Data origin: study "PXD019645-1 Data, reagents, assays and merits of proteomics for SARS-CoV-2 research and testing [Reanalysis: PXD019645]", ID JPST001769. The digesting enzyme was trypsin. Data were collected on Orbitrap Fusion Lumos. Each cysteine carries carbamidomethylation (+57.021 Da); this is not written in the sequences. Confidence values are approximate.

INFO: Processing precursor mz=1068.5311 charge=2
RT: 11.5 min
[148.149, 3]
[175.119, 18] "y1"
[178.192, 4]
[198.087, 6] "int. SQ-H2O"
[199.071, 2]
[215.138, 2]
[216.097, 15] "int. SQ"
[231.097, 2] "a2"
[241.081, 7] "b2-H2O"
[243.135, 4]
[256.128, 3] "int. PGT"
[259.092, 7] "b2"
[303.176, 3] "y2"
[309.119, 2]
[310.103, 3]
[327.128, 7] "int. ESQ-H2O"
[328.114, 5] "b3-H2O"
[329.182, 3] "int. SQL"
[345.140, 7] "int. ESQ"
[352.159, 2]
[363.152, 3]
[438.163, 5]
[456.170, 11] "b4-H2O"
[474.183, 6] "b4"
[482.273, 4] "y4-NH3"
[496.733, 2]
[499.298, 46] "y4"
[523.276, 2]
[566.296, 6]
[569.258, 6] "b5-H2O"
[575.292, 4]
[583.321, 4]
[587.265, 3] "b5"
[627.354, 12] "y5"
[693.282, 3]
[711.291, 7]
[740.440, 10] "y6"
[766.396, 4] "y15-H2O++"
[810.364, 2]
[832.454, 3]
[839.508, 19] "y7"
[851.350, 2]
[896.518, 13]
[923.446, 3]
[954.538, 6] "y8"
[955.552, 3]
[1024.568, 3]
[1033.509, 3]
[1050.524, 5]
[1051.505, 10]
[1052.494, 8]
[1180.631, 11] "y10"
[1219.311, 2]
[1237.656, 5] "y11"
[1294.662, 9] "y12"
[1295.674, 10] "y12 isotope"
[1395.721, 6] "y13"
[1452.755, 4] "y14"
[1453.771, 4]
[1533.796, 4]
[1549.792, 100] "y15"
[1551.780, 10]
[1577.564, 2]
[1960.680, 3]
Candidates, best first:
- EESQLPGTGGPEDVLQPVQR (99%)
Molecular formula: C90H146N26O34 | Mass error: -0.9 ppm | Cleavages seen: 15 of 19 | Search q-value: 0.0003 | Order taken from the database: S3-Q4, P11-E12, P17-V18